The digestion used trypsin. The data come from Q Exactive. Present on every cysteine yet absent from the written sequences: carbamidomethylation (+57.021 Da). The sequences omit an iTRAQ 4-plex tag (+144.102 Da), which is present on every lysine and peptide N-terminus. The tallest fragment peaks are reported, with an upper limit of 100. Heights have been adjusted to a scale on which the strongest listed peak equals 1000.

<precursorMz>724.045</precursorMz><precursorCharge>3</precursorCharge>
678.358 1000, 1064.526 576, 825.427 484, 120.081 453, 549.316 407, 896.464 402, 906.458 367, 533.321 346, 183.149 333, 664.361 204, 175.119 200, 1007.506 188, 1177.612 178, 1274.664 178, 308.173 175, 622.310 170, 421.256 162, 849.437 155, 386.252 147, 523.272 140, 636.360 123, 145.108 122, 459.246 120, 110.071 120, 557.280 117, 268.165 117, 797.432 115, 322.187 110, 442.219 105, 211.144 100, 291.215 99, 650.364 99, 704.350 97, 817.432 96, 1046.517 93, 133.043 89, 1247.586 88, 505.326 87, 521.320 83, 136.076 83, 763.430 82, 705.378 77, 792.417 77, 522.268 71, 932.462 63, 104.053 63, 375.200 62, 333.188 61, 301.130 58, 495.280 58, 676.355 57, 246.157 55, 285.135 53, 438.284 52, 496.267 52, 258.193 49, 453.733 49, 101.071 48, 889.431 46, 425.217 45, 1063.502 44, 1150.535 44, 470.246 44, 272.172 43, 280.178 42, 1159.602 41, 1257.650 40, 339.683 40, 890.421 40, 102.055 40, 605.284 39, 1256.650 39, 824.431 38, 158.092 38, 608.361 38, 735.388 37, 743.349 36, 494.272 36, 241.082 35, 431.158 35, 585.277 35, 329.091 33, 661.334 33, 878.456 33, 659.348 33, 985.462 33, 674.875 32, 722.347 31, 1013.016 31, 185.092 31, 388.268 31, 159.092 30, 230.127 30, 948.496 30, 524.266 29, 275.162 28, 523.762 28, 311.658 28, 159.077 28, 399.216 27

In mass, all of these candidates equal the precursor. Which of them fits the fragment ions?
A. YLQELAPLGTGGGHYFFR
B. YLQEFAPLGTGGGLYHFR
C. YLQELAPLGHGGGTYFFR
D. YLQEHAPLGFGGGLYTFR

YLQEFAPLGTGGGLYHFR, choice B. b and y ions that find a matching peak: 7 for A, 21 for B, 6 for C and 6 for D.

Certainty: very strong
Assigned peaks: 175.119 is y(1), 322.187 is y(2), 459.246 is y(3), 230.127 is y(3)^2, 622.310 is y(4), 311.658 is y(4)^2, 735.388 is y(5), 792.417 is y(6), 849.437 is y(7), 906.458 is y(8), 453.733 is y(8)^2, 1007.506 is y(9), 1064.526 is y(10), 1177.612 is y(11), 1274.664 is y(12), 308.173 is b(1), 421.256 is b(2), 549.316 is b(3), 678.358 is b(4), 825.427 is b(5), 896.464 is b(6), 158.092 is y(1)-NH3, 442.219 is y(3)-NH3, 605.284 is y(4)-NH3, 889.431 is y(8)-NH3, 1046.517 is y(10)-H2O, 523.762 is y(10)-H2O^2, 1159.602 is y(11)-H2O, 1256.650 is y(12)-H2O, 661.334 is b(4)-NH3, 878.456 is b(6)-H2O, 280.178 is a(1), 521.320 is a(3), 650.364 is a(4), 797.432 is a(5), 159.077 is int. GT, 183.149 is int. PL-CO, 211.144 is int. PL, 268.165 is int. PLG, 285.135 is int. HF, 301.130 is int. YH, 101.071 is imm Q, 102.055 is imm E, 110.071 is imm H, 120.081 is imm F, 136.076 is imm Y, 145.108 is whole tag, 524.266 is y(10)-H2O^2 13C, 1257.650 is y(12)-H2O 13C